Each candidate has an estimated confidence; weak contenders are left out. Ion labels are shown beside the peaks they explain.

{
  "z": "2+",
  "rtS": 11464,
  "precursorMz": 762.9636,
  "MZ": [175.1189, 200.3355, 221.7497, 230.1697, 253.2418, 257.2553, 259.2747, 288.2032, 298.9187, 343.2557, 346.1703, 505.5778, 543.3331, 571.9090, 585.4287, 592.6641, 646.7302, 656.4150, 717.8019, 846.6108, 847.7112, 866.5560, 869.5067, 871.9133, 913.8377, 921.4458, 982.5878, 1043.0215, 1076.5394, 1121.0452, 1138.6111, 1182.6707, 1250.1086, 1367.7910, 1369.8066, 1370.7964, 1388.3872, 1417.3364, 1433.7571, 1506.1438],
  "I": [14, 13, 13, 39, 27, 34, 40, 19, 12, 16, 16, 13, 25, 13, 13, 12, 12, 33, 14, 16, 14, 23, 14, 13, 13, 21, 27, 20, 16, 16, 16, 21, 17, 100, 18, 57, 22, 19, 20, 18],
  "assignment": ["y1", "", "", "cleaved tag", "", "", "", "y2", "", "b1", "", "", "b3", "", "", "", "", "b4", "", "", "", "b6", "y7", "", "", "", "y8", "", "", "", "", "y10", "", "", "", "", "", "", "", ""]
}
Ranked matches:
* (+229.16)-IAELPLIEELR 99%
Elemental formula: C67[13C]4H122N15[15N]O20
Calculated mass: 1523.9126 Da
Precursor error: +0.0 ppm
Share of listed intensity explained: 26%
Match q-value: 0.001
Species: Mytilus galloprovincialis
Stretches of unproven order: A2-E3, P5-L6, I7-E9

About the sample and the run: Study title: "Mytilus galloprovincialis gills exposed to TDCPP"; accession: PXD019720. The sample originates from Mytilus galloprovincialis. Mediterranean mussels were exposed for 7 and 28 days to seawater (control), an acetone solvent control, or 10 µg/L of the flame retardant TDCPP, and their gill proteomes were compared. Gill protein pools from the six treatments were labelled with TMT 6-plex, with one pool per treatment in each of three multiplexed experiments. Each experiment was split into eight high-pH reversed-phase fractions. Sample details: run type: fraction series; material: gills; mixed conditions: control, solvent control (acetone) and TDCPP 10 µg/L at 7 and 28 days; extract: high pH reversed-phase peptide fraction; fraction: fraction 4. Protease: trypsin. The peptides were measured on LTQ Orbitrap Elite.